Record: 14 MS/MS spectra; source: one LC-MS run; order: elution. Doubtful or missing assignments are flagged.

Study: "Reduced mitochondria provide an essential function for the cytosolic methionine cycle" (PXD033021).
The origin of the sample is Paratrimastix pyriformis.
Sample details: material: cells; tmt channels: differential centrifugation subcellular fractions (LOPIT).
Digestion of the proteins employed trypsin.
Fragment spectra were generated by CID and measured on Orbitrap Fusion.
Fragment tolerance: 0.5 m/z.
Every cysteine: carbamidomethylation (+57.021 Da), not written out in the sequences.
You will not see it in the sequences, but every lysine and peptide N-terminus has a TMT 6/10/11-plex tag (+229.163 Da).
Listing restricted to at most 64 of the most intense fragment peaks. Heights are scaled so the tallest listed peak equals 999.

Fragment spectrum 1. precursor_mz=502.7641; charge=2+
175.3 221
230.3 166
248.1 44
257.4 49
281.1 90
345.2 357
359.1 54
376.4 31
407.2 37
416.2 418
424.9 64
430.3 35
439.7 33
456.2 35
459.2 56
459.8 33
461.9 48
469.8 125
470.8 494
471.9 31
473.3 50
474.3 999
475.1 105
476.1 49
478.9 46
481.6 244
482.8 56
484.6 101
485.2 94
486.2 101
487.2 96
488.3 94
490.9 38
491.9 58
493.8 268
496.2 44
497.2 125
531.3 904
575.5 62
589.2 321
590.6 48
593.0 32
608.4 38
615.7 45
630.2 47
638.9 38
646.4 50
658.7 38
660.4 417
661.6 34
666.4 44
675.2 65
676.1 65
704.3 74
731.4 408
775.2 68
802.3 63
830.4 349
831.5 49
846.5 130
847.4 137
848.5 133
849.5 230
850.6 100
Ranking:
1. ADDEAVR, 95%
Matched intensity: 55%
Bonds covered: 6 of 6
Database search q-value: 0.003
Protein's organism: Paratrimastix pyriformis
Residues the ladder does not order: none
Marked peaks: 175.3 y1 | 345.2 y3 | 416.2 b2 | 456.2 y4-H2O | 474.3 y4 | 475.1 y4 iso1 | 493.8 parent-H2O^2+ | 531.3 b3 | 589.2 y5 | 660.4 b4 | 704.3 y6 | 731.4 b5 | 830.4 b6 | 831.5 b6 iso1

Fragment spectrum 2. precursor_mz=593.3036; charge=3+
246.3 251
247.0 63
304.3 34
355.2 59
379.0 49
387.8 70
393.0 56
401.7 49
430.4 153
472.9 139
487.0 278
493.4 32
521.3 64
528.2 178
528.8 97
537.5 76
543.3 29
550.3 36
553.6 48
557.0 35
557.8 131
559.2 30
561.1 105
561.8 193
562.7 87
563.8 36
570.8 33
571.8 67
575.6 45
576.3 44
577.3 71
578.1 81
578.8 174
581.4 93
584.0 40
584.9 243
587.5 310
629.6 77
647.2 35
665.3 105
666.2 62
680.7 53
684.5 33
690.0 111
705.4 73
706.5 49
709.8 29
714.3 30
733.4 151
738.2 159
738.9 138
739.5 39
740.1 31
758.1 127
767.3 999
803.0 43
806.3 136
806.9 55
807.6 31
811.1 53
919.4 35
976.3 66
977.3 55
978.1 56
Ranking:
1. NPHSHGITLACDAR, 95%
Matched intensity: 51%
Bonds covered: 8 of 13
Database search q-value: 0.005
Protein's organism: Paratrimastix pyriformis
Residues the ladder does not order: N1-H3, L9-A10, C11-D12, A13-R14
Marked peaks: 246.3 y2 | 430.4 b6^2+ | 487.0 b7^2+ | 521.3 y4 | 528.2 b8-H2O^2+ | 550.3 a3 | 561.1 b3-NH3 | 578.1 b3 | 584.9 b9-H2O^2+ | 587.5 parent-H2O^3+ | 647.2 b4-H2O | 665.3 b4 | 705.4 y6 | 758.1 b12-H2O^2+ or b12-NH3^2+ | 767.3 b12^2+ | 806.3 y7 | 919.4 y8 | 976.3 y9

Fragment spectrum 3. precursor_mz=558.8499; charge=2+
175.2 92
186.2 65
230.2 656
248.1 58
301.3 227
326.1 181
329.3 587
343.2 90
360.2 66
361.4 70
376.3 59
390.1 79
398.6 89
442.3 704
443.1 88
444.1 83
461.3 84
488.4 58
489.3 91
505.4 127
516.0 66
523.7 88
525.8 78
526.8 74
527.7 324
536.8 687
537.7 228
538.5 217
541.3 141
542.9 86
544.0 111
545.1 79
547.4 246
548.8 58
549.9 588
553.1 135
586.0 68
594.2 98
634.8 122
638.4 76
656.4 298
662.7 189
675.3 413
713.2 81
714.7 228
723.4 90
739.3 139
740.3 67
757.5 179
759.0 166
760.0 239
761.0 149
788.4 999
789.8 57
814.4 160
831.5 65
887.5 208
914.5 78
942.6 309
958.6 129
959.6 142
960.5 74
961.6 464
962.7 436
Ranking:
1. VLITTGQR, 85%
Matched intensity: 40%
Bonds covered: 6 of 7
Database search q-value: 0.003
Protein's organism: Paratrimastix pyriformis
Residues the ladder does not order: I3-T4
Marked peaks: 175.2 y1 | 301.3 a1 | 329.3 b1 | 343.2 y3-NH3 | 360.2 y3 | 442.3 b2 | 461.3 y4 | 549.9 parent-H2O^2+ | 638.4 b4-H2O | 656.4 b4 | 675.3 y6 | 757.5 b5 | 788.4 y7 | 814.4 b6 | 914.5 a7 | 942.6 b7

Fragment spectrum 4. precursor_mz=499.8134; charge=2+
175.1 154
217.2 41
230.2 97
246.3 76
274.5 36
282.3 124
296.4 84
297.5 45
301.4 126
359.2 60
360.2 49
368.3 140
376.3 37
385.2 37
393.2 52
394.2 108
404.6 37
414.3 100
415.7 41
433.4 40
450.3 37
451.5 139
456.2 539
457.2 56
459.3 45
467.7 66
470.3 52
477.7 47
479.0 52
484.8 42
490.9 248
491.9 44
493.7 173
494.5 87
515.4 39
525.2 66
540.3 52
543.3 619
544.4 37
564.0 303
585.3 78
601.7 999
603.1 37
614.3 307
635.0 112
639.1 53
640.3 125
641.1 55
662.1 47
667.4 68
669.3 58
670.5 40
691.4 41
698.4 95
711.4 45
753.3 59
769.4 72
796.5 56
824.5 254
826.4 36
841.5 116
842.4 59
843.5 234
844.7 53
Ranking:
1. EPALLAR, 20%
2. PEALLAR, 5%
3. EPILAAR, 5%
Marked peaks under the best match: 175.1 y1 | 456.2 b2 | 457.2 b2 iso1 | 490.9 parent-H2O^2+ | 543.3 y5 | 544.4 y5 iso1 | 640.3 b4 or y6 | 796.5 a6 | 824.5 b6

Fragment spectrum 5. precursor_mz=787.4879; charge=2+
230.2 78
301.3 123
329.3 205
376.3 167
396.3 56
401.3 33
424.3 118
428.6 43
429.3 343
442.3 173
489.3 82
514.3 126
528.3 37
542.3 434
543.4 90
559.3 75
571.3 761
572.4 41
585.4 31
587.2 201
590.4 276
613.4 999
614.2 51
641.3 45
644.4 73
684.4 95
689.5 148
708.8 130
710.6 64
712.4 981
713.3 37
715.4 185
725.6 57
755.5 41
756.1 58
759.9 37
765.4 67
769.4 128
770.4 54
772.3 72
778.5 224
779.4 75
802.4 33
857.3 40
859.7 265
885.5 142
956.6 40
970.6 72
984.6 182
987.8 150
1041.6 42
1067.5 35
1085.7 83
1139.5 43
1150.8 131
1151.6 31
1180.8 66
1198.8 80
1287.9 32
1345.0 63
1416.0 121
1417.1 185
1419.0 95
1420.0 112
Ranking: no confident match

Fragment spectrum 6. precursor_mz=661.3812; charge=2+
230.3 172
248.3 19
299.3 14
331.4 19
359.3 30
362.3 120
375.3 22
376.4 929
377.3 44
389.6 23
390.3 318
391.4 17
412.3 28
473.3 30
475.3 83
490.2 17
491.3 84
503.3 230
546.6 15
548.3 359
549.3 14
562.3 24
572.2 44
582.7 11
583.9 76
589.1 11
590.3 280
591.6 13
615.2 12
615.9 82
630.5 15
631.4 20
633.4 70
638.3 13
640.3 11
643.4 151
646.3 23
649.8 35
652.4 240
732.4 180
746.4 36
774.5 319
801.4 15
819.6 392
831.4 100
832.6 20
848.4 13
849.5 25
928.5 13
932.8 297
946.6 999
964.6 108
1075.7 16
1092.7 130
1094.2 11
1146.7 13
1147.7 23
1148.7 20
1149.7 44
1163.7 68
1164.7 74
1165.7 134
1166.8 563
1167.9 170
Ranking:
1. CLSALGDK, 98%
Matched intensity: 72%
Bonds covered: 6 of 7
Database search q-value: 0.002
Protein's organism: Paratrimastix pyriformis
Residues the ladder does not order: A4-L5
Marked peaks: 359.3 y1-NH3 | 362.3 a1 | 376.4 y1 | 377.3 y1 iso1 | 390.3 b1 | 391.4 b1 iso1 | 473.3 y2-H2O | 475.3 a2 | 491.3 y2 | 503.3 b2 | 548.3 y3 | 549.3 y3 iso1 | 562.3 a3 | 572.2 b3-H2O | 590.3 b3 | 633.4 a4 | 643.4 b4-H2O or y4-H2O | 652.4 parent-H2O^2+ | 732.4 y5 | 746.4 a5 | 774.5 b5 | 819.6 y6 | 831.4 b6 | 832.6 b6 iso1 | 932.8 y7 | 946.6 b7

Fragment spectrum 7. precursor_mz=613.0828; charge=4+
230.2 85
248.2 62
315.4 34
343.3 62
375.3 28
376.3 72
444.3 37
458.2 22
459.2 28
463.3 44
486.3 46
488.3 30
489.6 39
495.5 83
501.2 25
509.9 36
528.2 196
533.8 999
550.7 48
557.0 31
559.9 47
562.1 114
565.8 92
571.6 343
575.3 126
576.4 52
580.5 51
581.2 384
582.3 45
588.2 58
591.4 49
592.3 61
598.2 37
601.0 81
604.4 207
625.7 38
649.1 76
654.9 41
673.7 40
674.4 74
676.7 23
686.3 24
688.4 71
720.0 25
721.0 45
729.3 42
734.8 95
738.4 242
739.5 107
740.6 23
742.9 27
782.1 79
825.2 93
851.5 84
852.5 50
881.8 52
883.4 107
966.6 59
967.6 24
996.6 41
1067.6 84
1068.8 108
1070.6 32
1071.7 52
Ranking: no peptide assigned

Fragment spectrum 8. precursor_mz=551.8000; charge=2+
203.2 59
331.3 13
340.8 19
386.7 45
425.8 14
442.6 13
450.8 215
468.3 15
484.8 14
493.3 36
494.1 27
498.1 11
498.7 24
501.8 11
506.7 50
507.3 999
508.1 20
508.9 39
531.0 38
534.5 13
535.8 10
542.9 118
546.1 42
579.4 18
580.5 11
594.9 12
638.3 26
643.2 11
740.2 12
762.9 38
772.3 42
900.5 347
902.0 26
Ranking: not identified

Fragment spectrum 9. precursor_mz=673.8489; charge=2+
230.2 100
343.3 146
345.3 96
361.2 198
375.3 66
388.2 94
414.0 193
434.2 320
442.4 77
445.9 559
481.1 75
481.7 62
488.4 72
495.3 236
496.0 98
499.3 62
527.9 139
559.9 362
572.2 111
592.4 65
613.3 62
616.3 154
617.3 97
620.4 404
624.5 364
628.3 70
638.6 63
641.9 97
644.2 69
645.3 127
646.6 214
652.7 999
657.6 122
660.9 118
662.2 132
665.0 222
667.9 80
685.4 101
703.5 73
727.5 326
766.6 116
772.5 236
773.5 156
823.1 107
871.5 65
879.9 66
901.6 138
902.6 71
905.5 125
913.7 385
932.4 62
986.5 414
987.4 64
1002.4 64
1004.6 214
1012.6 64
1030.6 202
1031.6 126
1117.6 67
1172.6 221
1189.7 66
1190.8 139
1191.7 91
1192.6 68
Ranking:
1. DVQLWDADR, 70%
Marked peaks: 345.3 b1 | 361.2 y3 | 388.2 y6^2+ | 572.2 b3 | 644.2 y5-H2O | 645.3 y5-NH3 | 662.2 y5 | 665.0 parent-H2O^2+ | 685.4 b4 | 871.5 b5 | 986.5 b6 | 987.4 b6 iso1 | 1002.4 y8 | 1172.6 b8

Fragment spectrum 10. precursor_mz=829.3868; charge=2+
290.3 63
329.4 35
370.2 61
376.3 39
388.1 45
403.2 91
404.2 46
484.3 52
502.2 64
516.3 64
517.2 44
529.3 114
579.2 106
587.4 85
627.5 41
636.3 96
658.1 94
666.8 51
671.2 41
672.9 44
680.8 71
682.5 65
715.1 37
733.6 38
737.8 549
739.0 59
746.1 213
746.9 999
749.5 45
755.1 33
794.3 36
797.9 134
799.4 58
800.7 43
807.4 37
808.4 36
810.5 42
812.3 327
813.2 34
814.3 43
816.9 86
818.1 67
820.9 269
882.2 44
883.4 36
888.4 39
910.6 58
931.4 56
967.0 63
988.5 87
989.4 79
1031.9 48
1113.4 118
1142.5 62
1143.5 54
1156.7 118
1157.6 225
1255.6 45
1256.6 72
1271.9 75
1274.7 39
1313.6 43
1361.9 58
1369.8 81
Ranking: unknown

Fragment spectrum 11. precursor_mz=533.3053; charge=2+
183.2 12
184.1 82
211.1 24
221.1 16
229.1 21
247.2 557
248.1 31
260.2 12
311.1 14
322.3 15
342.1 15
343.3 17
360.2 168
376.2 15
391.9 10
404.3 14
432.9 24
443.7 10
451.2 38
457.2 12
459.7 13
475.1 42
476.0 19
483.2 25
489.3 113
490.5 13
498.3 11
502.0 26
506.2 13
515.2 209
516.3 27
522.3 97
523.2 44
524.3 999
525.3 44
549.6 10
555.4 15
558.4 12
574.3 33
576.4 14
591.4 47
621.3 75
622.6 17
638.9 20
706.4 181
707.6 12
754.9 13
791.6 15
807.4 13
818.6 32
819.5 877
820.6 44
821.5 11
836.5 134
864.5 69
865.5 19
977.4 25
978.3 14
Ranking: no peptide assigned

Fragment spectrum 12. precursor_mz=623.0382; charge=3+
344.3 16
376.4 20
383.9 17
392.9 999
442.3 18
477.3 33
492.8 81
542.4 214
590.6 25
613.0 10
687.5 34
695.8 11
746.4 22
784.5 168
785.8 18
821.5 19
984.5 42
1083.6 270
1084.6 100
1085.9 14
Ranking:
1. YSLDLYVPPLTK, 99%
Matched intensity: 95%
Bonds covered: 7 of 11
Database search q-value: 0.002
Protein's organism: Paratrimastix pyriformis
Residues the ladder does not order: Y1-L5
Marked peaks: 376.4 y1 | 392.9 y5^2+ | 477.3 y2 | 492.8 b6^2+ | 542.4 b7^2+ | 590.6 y3 | 687.5 y4 | 746.4 b11^2+ | 784.5 y5 | 821.5 b5 | 984.5 b6 | 1083.6 b7 | 1084.6 b7 iso1

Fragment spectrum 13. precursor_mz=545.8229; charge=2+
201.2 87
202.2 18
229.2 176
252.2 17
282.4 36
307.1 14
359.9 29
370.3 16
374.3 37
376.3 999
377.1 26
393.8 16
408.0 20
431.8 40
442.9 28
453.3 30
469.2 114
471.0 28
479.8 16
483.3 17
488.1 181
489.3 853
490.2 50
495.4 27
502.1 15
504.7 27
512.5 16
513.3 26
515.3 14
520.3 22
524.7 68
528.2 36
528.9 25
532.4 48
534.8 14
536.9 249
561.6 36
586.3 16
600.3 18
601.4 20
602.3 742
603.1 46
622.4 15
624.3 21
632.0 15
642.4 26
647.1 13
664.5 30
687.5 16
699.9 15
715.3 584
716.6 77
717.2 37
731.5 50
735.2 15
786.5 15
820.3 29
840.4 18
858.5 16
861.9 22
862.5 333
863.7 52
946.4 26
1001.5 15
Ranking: no peptide assigned

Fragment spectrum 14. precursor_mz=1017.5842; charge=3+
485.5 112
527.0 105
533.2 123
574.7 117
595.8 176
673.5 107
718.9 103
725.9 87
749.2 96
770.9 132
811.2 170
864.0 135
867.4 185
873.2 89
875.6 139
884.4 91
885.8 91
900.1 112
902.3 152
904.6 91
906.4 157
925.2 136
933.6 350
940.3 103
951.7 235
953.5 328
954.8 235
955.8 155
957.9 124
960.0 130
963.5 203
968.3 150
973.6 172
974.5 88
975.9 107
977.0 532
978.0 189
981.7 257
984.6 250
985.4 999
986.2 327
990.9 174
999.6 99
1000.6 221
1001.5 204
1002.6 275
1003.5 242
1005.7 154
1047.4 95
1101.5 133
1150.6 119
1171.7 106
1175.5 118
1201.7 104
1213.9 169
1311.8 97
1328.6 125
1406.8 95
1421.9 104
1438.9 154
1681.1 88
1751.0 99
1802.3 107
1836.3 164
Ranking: no confident match